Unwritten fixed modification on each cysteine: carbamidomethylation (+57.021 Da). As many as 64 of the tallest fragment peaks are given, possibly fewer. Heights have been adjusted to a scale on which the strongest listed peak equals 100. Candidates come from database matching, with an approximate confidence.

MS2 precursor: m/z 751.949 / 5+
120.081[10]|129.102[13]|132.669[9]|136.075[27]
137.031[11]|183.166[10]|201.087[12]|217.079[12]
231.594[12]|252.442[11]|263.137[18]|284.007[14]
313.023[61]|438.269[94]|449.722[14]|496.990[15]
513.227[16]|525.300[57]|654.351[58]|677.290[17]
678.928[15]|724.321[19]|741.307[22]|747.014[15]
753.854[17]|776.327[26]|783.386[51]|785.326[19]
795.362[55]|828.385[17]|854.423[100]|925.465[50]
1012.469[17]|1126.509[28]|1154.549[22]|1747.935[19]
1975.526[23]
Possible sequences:
1. SAHGELEATEESEQALYEQQQLEAASAAEESPPPK isolated at M+1, probable, 90%
Mods: none; Monoisotopic mass: 3753.7130 Da; Cleavages seen: 11 of 34; Precursor neutral mass: 3754.709 Da (M+1 peak); Residues the ladder does not order: S1-E7, T9-E10, E11-A15, L16-E23, A24-S26, P32-K35
Ions assigned:
120.081[10] [?]|129.102[13] [y1-H2O]|132.669[9] [?]|136.075[27] [imm(Y)]
137.031[11] [?]|183.166[10] [?]|201.087[12] [internal EA]|217.079[12] [internal ES]
231.594[12] [?]|252.442[11] [?]|263.137[18] [?]|284.007[14] [?]
313.023[61] [?]|438.269[94] [y4]|449.722[14] [?]|496.990[15] [?]
513.227[16] [b10++]|525.300[57] [y5]|654.351[58] [y6]|677.290[17] [?]
678.928[15] [?]|724.321[19] [b7]|741.307[22] [b14-NH3++]|747.014[15] [?]
753.854[17] [?]|776.327[26] [b15-H2O++]|783.386[51] [y7]|785.326[19] [b15++]
795.362[55] [b8]|828.385[17] [?]|854.423[100] [y8]|925.465[50] [y9]
1012.469[17] [?]|1126.509[28] [?]|1154.549[22] [y12]|1747.935[19] [?]
1975.526[23] [?]

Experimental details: Origin (species): Homo sapiens. The enzyme used for digestion was trypsin. For these spectra the fragmentation method was HCD.